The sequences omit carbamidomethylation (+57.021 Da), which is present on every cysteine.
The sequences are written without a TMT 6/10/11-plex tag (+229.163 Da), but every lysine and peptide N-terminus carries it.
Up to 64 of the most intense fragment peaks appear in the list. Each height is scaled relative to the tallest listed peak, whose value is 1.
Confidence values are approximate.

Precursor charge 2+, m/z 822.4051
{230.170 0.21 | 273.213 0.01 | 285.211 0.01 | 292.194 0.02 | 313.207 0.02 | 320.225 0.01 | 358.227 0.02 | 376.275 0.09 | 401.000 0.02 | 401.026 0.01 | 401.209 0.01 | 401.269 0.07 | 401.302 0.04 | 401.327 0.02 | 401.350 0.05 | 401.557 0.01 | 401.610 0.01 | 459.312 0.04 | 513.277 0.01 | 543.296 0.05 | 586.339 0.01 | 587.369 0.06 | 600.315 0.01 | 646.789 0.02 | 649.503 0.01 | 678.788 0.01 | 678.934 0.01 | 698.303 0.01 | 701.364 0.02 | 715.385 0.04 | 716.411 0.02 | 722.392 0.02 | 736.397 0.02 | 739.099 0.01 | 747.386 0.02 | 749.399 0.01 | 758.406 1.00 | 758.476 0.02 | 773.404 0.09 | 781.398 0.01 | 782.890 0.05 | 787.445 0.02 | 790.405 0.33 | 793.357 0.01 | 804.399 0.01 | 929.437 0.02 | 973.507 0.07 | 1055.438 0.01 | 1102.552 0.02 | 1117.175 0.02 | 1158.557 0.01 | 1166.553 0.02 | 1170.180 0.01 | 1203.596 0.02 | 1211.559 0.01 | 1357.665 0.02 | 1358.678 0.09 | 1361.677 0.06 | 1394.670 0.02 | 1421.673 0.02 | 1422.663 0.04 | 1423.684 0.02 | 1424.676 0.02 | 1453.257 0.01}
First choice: M(+15.99)TEGEAEGAM(+15.99)K
Conf.: very likely
Other possibilities: none
Mods: oxidation on M1 and oxidation on M10 | Molecular formula: C61[13C]8H116N14[15N]2O25S2 | Monoisotopic mass: 1642.7948 Da | Error: +0.5 ppm | Bond coverage: 3 of 10 | Measured neutral mass: 1642.796 Da | Residues the ladder does not order: M1-T2, E3-E5, A6-M10
Assignments: 230.170 cleaved tag; 376.275 y1; 459.312 y2-CH4SO; 543.296 b3-CH4SO; 587.369 y4-CH4SO; 600.315 b4-CH4SO; 716.411 y5-CH4SO; 790.405 precursor-CH4SO++; 793.357 b5; 929.437 b7-CH4SO; 1102.552 y9-CH4SO; 1166.553 y9

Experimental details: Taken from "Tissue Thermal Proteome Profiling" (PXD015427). Taxon: Rattus norvegicus. Digested with trypsin. Fragment spectra were generated by HCD and measured on Q Exactive.